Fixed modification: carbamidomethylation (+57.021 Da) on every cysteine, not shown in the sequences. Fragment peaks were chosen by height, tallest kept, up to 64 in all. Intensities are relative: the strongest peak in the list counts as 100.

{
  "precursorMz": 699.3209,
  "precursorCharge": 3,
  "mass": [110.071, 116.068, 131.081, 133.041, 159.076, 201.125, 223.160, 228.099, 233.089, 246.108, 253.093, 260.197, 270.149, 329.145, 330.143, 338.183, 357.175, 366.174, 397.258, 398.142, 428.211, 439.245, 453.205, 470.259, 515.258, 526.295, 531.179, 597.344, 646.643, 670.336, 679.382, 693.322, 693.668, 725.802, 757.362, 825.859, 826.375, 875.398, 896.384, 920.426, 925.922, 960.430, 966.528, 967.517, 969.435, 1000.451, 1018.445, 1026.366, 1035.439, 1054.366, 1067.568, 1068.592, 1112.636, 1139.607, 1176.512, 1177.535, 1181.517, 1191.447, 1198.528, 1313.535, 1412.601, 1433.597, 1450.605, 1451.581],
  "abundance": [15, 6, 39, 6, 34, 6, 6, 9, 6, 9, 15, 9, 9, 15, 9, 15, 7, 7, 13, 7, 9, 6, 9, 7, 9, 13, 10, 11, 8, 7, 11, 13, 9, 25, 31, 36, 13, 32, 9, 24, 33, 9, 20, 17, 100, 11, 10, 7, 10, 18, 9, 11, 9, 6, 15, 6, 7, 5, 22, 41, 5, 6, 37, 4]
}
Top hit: SASTVSIHDYDYCAEHLK - almost certain, 99%
Mods: only the fixed ones
Chemical formula: C90H134N24O32S
Calculated monoisotopic mass: 2094.9317 Da
Precursor error: +4.4 ppm
Backbone bonds with an ion: 14 of 17
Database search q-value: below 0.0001
Measured neutral mass: 2094.941 Da
Residues whose order the peaks leave open: S1-A2, S6-I7, L17-K18
Marked peaks: y2 260.197, y3 397.258, y4 526.295, y5 597.344, y6 757.362, y7 920.426, y8 1035.439, y9 1198.528, y10 1313.535, y11 1450.605, y11(2+) 725.802, y13(2+) 825.859, y14(2+) 875.398, y15(2+) 925.922, y16(2+) 969.435, b2 159.076, b3 246.108, b11 1176.512, y8-NH3 1018.445, y11-NH3 1433.597, y16-H2O(2+) 960.430, b3-H2O 228.099, b4-H2O 329.145, b5-H2O 428.211, a2 131.081, parent-H2O(3+) 693.322, int HD 253.093, int SIH 338.183, int IHD 366.174, int SIHD 453.205, int HDYD 531.179, imm H 110.071, imm C(cam) 133.041

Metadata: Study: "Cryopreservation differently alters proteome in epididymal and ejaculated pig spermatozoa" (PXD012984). Species sampled: Sus scrofa domesticus. Sample conditions: material: spermatozoa. Protease used: trypsin. Instrument used: TripleTOF 5600.